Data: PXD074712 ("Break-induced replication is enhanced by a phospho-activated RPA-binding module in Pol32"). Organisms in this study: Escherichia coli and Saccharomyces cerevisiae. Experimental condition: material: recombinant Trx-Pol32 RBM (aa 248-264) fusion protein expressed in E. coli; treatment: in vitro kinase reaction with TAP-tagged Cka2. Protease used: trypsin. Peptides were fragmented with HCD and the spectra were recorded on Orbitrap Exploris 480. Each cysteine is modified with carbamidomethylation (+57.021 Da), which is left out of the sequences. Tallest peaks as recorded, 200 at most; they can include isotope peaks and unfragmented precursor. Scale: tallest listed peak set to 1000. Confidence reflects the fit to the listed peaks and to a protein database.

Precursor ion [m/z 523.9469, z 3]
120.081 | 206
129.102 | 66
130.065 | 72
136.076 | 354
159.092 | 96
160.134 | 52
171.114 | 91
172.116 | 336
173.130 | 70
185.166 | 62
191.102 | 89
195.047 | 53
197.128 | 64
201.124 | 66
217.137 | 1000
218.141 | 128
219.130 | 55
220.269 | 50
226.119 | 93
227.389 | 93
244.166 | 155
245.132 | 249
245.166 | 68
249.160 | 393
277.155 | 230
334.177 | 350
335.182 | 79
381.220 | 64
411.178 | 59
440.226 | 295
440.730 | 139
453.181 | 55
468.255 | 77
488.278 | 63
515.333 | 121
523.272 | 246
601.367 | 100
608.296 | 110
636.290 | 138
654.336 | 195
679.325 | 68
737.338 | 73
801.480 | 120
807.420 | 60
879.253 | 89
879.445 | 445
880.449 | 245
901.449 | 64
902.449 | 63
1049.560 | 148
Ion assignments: a2 at 217.14; y7 at 879.45; int. IY-CO at 249.16; Y immonium at 136.08; int. YIG at 334.18; y7^2+ at 440.23; b2 at 245.13; y7 13C at 880.45; int. IY at 277.16; y5 at 654.34; y2 at 244.17; y9 at 1049.56; y7^2+ 13C at 440.73; int. PQWSH at 636.29; a2 13C at 218.14; W immonium at 159.09; y4-NH3^2+ at 226.12; int. IG at 171.11; int. YIG 13C at 335.18; y4 at 468.26; y1-H2O at 129.10; y3 at 381.22; int. WSH at 411.18
Peptide candidates:
1. MIYIGLPQWSHPK (prob. 99%)
Modified residues: none | Formula: C75H112N18O17S | Error: +1.0 ppm | Organism: Escherichia coli | Residues whose order the peaks leave open: M1-I2, Y3-I4, G5-L6, P7-Q8, P12-K13